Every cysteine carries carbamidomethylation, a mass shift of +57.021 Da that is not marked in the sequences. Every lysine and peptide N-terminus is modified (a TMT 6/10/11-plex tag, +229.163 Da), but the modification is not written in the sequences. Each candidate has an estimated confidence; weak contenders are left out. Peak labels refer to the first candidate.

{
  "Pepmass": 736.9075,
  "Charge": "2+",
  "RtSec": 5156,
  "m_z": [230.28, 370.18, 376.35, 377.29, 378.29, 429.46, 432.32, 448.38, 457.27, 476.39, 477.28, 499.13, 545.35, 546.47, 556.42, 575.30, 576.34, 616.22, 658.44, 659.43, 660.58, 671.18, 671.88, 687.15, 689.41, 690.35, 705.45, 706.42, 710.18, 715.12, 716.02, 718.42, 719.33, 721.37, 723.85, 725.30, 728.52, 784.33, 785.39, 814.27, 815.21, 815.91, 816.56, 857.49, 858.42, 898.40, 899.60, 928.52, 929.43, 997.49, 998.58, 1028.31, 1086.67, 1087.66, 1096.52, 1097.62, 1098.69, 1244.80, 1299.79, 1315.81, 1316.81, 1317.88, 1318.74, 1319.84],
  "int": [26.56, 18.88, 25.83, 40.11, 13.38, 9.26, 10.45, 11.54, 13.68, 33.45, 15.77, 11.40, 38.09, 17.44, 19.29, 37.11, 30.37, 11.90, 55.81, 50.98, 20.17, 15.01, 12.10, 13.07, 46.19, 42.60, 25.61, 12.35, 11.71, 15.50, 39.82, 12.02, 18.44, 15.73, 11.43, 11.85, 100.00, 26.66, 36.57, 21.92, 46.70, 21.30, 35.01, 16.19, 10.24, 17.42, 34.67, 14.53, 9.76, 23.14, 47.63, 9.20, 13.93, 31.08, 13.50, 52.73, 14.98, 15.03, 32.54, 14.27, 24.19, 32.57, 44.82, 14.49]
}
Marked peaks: y6 (616.22) | y7 +A (687.15) | y8 +P (784.33) | y9 +N (898.40) | y10 +V (997.49) | y11 +V (1096.52) | b1 +F (377.29) | b2 +V (476.39) | b3 +V (575.30) | b4 +N (689.41) | b6 +PA (857.49) | b9 +TGA (1086.67) | y3-NH3 (370.18) | a2 (448.38) | b1 iso1 (378.29) | b6 iso1 (858.42)
Peptide call: FVVNPATGAPDR
Conf.: 0.99
PTMs: only the fixed ones; Chemical formula: C63[13C]4H106N17[15N]O19; Calculated mass: 1471.7986 Da; Precursor mass error: +1.2 ppm; Intensity explained: 22%; Bonds covered: 7 of 11; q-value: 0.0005; Protein's organism: Paratrimastix pyriformis; Measured neutral mass: 1471.800 Da

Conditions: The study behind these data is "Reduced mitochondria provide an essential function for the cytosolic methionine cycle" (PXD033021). organism=Paratrimastix pyriformis. Experimental condition: material: cells; tmt channels: differential centrifugation subcellular fractions (LOPIT). Protein cleavage by trypsin. How were the spectra acquired? On Orbitrap Fusion, using CID. Fragment masses are of low resolution, good to about 0.5 m/z.